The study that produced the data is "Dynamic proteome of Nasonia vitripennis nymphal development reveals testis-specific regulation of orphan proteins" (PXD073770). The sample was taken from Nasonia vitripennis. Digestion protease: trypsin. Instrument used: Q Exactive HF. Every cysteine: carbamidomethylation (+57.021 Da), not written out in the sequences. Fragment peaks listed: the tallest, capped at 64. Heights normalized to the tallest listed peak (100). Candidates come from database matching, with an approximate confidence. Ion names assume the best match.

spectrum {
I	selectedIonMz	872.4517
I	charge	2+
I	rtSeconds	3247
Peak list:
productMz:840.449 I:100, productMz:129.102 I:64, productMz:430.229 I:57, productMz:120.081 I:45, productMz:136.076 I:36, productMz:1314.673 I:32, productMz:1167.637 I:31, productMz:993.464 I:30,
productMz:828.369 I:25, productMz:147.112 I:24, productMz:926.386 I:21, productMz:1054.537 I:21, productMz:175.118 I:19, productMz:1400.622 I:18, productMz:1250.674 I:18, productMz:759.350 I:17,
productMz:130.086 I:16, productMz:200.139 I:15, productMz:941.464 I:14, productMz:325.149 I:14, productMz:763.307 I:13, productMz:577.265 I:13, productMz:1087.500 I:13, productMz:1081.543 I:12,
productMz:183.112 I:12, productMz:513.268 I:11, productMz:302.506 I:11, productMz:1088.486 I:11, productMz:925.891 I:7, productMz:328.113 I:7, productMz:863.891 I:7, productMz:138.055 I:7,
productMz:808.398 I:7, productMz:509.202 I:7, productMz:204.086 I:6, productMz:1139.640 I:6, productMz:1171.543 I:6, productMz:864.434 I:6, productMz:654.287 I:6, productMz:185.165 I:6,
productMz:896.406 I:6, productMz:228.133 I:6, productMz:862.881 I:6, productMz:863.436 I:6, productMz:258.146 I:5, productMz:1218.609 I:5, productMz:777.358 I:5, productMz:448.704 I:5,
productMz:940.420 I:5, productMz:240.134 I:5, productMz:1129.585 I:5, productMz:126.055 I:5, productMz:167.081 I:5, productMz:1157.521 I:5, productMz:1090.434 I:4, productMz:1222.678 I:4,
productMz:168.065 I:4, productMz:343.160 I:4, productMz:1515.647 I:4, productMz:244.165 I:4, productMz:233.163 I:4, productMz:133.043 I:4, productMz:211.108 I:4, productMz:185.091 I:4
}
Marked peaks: y1 147.112, y4 430.229, y5 577.265, b8 828.369, b9 941.464, b10 1054.537, b11 1167.637, b12 1314.673, y1-H2O 129.102, y1-NH3 130.086, y2-H2O 258.146, y5-CH4SO 513.268, b12-CH4SO 1250.674, a11 1139.640, parent-CH4SO^2 840.449, parent-H2O^2 863.436
First choice: ALRDEGADLLIM(ox)PGEK
Match confidence: 90%
Runners-up: nothing close
Mods: oxidation on M12 | Chemical formula: C74H126N20O26S | Monoisotopic mass: 1742.8873 Da | Explained intensity: 49% | Backbone bonds with an ion: 6 of 15 | Order not fixed by the main ion series: A1-D8, P13-E15